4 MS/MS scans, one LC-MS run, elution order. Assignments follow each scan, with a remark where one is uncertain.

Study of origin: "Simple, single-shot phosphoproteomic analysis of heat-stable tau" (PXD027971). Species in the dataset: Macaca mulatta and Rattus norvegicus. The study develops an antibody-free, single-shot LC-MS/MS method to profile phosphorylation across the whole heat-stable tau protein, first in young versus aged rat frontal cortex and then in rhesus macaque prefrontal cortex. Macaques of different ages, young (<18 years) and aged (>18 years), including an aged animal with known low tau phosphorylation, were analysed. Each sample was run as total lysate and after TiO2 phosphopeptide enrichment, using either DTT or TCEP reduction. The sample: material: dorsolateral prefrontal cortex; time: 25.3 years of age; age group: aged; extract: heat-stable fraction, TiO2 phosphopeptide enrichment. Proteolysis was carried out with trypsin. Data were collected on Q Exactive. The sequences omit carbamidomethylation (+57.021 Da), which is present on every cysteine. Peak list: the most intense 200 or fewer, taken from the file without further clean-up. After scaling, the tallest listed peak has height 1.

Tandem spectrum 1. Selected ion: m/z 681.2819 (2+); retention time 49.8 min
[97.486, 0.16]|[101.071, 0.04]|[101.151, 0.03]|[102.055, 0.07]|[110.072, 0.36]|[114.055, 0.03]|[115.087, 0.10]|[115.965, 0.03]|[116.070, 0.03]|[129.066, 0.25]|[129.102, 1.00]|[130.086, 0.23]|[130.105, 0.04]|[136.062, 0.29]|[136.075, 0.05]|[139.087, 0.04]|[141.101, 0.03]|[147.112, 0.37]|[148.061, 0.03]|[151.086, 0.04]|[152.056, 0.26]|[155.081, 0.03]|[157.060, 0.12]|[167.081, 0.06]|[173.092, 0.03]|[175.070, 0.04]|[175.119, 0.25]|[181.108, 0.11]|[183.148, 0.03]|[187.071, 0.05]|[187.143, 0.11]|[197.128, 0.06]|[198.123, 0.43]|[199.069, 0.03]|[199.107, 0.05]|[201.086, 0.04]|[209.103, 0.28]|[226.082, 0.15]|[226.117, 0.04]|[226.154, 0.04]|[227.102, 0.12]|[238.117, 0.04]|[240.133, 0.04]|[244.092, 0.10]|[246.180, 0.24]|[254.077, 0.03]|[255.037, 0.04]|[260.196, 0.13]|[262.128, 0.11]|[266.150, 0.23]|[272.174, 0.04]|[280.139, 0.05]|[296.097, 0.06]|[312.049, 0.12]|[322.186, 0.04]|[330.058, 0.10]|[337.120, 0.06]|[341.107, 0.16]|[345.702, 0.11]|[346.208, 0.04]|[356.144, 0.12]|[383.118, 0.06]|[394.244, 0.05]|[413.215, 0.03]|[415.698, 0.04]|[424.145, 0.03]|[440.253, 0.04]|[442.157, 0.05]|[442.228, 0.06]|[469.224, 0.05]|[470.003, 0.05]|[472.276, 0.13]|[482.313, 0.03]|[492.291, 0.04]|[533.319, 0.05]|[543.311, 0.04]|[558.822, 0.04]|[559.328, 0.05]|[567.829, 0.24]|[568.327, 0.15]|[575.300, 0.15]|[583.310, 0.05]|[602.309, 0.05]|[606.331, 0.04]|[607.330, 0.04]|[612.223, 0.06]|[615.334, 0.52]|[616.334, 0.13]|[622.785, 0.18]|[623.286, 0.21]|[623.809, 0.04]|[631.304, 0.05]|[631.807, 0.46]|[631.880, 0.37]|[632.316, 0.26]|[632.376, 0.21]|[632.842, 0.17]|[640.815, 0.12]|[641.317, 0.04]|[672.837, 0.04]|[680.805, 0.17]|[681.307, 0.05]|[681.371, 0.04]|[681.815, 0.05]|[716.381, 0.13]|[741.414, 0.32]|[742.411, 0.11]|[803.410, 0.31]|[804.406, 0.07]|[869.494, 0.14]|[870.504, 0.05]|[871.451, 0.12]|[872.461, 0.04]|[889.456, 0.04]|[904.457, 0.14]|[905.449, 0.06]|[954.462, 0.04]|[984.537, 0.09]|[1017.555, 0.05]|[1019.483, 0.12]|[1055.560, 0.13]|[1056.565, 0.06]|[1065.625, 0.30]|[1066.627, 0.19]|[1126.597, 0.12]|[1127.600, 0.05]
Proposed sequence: S[Phospho]SSDTSTPEELK isolated at M+1
Confidence: leaning, 65%
Other contenders: SS[Phospho]SDTSTPEELK isolated at M+1 (doubtful, 30%)
Same sequence; the site is what is uncertain.
Assigned peaks under the best match:
147.112 → y1
260.196 → y2
615.334 → y5
716.381 → y6
803.410 → y7
904.457 → y8
1019.483 → y9
255.037 → b2
129.102 → y1-H2O
130.086 → y1-NH3
157.060 → b2-H3PO4
244.092 → b3-H3PO4
102.055 → immonium E
130.105 → y1-H2O M+1
616.334 → y5 M+1

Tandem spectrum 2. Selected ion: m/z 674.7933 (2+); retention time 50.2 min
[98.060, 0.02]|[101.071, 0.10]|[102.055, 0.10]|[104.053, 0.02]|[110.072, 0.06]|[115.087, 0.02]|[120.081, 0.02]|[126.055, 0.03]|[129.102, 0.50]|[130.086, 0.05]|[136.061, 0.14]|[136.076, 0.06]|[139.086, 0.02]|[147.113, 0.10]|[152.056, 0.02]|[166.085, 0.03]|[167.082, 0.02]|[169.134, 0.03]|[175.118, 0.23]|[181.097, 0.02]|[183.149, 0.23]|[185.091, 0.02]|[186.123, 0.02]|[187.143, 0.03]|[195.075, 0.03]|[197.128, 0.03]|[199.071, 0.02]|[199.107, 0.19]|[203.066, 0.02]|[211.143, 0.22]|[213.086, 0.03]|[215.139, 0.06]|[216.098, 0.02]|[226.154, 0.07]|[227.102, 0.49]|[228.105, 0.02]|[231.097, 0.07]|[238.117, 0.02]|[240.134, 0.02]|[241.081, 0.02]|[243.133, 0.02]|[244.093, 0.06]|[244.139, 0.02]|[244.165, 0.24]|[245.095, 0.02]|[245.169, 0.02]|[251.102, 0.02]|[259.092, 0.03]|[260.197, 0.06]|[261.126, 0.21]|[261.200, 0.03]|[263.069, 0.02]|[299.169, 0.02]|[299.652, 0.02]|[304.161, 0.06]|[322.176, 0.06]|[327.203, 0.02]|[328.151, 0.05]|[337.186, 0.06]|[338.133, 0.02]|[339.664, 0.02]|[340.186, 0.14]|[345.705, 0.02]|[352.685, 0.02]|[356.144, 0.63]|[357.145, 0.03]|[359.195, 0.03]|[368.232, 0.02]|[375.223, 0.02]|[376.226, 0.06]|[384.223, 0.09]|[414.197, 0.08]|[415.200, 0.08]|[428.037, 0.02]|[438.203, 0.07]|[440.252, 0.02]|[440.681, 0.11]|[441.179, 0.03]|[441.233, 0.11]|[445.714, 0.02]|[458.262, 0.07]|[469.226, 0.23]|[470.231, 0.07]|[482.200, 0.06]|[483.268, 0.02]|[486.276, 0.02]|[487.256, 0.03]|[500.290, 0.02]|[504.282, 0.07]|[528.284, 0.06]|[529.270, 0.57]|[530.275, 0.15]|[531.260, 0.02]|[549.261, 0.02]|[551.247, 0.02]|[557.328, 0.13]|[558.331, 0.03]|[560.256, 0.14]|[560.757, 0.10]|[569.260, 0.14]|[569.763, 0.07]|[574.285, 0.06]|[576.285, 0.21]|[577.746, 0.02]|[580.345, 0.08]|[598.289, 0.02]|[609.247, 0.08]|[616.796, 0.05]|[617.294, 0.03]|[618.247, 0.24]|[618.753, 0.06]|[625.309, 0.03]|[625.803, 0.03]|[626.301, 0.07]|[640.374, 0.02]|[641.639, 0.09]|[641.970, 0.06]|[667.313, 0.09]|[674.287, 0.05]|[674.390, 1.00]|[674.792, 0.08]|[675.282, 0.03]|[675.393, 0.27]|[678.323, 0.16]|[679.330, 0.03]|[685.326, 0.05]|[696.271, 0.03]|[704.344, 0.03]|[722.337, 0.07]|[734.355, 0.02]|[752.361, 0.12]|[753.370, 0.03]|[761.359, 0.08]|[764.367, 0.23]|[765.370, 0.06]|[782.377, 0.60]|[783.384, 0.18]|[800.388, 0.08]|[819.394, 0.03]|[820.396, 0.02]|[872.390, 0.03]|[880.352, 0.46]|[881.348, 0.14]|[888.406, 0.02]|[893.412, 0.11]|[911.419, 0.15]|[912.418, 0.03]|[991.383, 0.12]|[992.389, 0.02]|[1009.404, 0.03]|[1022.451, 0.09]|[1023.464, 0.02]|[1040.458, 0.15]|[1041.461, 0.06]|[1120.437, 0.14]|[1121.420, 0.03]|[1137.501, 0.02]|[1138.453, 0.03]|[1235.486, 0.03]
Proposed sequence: LPEEPSS[Phospho]PQER
Confidence: confident, 99%
Other contenders: none close
Chemical formula: C53H86N15O24P
Assigned peaks:
175.118 → y1
304.161 → y2
529.270 → y4
696.271 → y5
880.352 → y7
440.681 → y7²⁺
1009.404 → y8
1138.453 → y9
1235.486 → y10
618.247 → y10²⁺
211.143 → b2
340.186 → b3
469.226 → b4
598.289 → y5-H3PO4
299.652 → y5-H3PO4²⁺
685.326 → y6-H3PO4
782.377 → y7-H3PO4
911.419 → y8-H3PO4
991.383 → y8-H2O
1040.458 → y9-H3PO4
1120.437 → y9-H2O
1121.420 → y9-NH3
1137.501 → y10-H3PO4
569.260 → y10-H3PO4²⁺
609.247 → y10-H2O²⁺
322.176 → b3-H2O
722.337 → b7-H3PO4
819.394 → b8-H3PO4
183.149 → a2
441.233 → a4
625.803 → precursor-H3PO4²⁺
674.792 → precursor²⁺
167.082 → internal-PS-H2O
185.091 → internal-PS
199.107 → internal-PE-CO
227.102 → internal-PE
231.097 → internal-EE-CO
241.081 → internal-EE-H2O
259.092 → internal-EE
338.133 → internal-PEE-H2O
356.144 → internal-PEE
101.071 → immonium Q
102.055 → immonium E
228.105 → internal-PE M+1
357.145 → internal-PEE M+1
441.179 → y7²⁺ M+1
470.231 → b4 M+1
530.275 → y4 M+1
569.763 → y10-H3PO4²⁺ M+1
618.753 → y10²⁺ M+1
783.384 → y7-H3PO4 M+1
820.396 → b8-H3PO4 M+1
912.418 → y8-H3PO4 M+1
992.389 → y8-H2O M+1
1041.461 → y9-H3PO4 M+1

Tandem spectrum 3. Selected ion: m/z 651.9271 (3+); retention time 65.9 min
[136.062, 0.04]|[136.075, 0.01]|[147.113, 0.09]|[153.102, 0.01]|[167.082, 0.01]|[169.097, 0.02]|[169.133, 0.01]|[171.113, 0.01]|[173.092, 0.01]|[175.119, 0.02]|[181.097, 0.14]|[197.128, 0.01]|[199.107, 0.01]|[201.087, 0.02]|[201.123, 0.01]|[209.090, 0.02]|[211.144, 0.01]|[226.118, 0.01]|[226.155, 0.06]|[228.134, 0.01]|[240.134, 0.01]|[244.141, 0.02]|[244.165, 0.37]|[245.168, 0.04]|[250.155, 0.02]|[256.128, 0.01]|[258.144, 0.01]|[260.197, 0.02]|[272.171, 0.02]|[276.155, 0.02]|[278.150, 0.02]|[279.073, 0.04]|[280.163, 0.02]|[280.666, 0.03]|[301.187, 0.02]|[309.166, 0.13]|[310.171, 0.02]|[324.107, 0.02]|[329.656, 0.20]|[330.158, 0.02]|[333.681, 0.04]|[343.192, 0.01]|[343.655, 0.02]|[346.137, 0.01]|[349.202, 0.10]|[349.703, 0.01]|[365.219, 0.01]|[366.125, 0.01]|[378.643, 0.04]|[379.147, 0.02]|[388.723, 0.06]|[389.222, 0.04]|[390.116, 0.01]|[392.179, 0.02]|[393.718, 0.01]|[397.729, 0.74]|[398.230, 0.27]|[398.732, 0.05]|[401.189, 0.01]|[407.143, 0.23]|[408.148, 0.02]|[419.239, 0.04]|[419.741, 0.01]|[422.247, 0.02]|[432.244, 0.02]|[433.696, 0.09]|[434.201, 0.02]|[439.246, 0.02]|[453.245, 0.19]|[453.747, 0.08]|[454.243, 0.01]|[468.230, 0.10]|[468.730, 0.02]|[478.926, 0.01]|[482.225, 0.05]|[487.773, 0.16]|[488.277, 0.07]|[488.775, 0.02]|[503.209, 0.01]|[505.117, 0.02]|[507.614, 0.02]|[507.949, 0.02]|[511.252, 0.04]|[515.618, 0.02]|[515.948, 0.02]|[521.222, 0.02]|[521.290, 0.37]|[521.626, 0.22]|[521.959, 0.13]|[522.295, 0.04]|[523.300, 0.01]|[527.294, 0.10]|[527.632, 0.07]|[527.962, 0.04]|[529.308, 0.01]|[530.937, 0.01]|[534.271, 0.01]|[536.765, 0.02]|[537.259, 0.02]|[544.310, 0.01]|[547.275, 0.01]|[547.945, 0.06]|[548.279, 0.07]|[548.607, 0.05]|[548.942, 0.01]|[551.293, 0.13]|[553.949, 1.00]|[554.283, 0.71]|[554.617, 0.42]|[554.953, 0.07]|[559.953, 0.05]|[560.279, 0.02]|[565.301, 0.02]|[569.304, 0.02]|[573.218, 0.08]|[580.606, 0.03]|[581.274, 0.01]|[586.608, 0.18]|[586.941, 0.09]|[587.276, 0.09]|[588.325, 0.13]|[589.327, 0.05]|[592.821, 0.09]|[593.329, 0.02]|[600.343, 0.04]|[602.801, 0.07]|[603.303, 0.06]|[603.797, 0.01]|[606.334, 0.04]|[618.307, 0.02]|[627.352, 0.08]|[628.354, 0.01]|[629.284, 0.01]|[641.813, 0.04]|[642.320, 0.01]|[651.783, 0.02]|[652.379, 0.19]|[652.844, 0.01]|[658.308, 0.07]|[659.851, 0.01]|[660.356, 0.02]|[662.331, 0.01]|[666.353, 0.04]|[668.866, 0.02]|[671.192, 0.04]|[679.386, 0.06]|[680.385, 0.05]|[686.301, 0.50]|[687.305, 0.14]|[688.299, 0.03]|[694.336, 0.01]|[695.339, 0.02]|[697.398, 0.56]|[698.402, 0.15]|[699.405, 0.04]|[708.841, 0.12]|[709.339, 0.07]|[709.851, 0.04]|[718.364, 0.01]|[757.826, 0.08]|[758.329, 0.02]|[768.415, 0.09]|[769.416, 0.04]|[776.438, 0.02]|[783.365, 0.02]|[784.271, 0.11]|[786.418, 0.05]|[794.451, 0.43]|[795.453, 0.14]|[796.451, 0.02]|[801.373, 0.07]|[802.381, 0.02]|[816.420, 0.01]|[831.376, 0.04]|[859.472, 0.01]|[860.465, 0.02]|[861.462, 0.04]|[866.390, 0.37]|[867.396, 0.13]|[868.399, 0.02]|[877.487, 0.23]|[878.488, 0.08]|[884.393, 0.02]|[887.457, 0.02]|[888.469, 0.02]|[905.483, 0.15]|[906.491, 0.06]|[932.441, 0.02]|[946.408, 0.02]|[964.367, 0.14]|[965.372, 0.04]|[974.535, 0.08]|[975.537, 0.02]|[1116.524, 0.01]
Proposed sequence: S[Phospho]RT[Phospho]PS[Phospho]LPT[Phospho]PPAREPK
Confidence: confident, 98%
Other contenders: none close
Chemical formula: C71H124N22O34P4
Assigned peaks:
147.113 → y1
244.165 → y2
529.308 → y4
600.343 → y5
697.398 → y6
349.202 → y6²⁺
794.451 → y7
397.729 → y7²⁺
536.765 → y9²⁺
324.107 → b2
505.117 → b3
226.155 → y2-H2O
679.386 → y6-H2O
776.438 → y7-H2O
388.723 → y7-H2O²⁺
877.487 → y8-H3PO4
439.246 → y8-H3PO4²⁺
974.535 → y9-H3PO4
487.773 → y9-H3PO4²⁺
544.310 → y10-H3PO4²⁺
407.143 → b3-H3PO4
671.192 → b5-H3PO4
784.271 → b6-H3PO4
422.247 → internal-PPAR
454.243 → internal-PARE
551.293 → internal-PPARE
245.168 → y2 M+1
349.703 → y6²⁺ M+1
389.222 → y7-H2O²⁺ M+1
398.230 → y7²⁺ M+1
398.732 → y7²⁺ M+2
408.148 → b3-H3PO4 M+1
488.277 → y9-H3PO4²⁺ M+1
488.775 → y9-H3PO4²⁺ M+2
680.385 → y6-H2O M+1
698.402 → y6 M+1
699.405 → y6 M+2
795.453 → y7 M+1
796.451 → y7 M+2
878.488 → y8-H3PO4 M+1
975.537 → y9-H3PO4 M+1

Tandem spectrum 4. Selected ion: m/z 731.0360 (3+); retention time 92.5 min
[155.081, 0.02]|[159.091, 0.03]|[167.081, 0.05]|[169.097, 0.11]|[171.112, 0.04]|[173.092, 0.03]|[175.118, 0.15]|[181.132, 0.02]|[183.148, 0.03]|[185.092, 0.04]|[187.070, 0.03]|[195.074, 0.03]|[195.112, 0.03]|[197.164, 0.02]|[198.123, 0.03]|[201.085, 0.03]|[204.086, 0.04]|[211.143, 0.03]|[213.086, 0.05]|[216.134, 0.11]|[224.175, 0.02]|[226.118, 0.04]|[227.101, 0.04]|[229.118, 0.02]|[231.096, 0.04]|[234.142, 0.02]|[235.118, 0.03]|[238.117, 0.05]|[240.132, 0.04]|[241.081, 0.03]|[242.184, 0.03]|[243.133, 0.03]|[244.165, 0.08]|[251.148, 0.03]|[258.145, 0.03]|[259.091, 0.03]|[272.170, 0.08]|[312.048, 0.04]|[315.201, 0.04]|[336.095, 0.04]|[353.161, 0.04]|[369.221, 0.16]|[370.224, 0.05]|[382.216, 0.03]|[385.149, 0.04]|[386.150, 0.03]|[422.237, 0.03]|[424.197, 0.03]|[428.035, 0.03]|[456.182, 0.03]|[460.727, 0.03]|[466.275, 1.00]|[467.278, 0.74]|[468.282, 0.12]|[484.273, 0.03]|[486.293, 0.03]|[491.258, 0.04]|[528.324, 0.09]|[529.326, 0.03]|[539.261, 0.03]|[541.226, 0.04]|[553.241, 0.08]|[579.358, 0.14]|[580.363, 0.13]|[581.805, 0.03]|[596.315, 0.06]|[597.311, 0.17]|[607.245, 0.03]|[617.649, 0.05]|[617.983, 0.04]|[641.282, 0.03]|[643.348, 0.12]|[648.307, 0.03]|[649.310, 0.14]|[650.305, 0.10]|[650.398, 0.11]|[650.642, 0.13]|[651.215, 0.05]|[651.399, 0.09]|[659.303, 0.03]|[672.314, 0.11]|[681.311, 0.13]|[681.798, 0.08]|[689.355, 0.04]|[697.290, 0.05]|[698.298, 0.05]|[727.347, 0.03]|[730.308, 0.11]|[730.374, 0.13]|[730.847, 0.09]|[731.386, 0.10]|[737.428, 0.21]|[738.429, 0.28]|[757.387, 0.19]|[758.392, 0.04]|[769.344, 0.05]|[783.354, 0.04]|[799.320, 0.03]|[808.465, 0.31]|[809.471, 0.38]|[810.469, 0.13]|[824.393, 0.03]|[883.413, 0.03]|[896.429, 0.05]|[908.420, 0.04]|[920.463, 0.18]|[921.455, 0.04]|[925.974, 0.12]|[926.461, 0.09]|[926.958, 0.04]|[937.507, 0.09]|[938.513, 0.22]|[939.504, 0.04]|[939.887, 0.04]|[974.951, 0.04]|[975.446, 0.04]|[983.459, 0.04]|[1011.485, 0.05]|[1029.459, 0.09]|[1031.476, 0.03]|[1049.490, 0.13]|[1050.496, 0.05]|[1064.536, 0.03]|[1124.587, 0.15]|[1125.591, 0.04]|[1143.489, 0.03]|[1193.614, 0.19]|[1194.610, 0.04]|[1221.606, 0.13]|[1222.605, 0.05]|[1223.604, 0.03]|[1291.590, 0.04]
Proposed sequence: KLPPNLS[Phospho]PTIEYNDGRPAK isolated at M+1
Confidence: leaning, 70%
Other contenders: KLPPNLSPT[Phospho]IEYNDGRPAK isolated at M+1 (doubtful, 15%)
Same sequence; the site is what is uncertain.
Assigned peaks under the best match:
315.201 → y3
528.324 → y5
643.348 → y6
757.387 → y7
920.463 → y8
460.727 → y8²⁺
1049.490 → y9
581.805 → y10²⁺
974.951 → y17²⁺
650.305 → y17³⁺
242.184 → b2
1031.476 → y9-H2O
925.974 → y17-H3PO4²⁺
224.175 → b2-H2O
1011.485 → b9-NH3
1124.587 → b10-NH3
529.326 → y5 M+1
650.642 → y17³⁺ M+1
758.392 → y7 M+1
975.446 → y17²⁺ M+1
1050.496 → y9 M+1
1125.591 → b10-NH3 M+1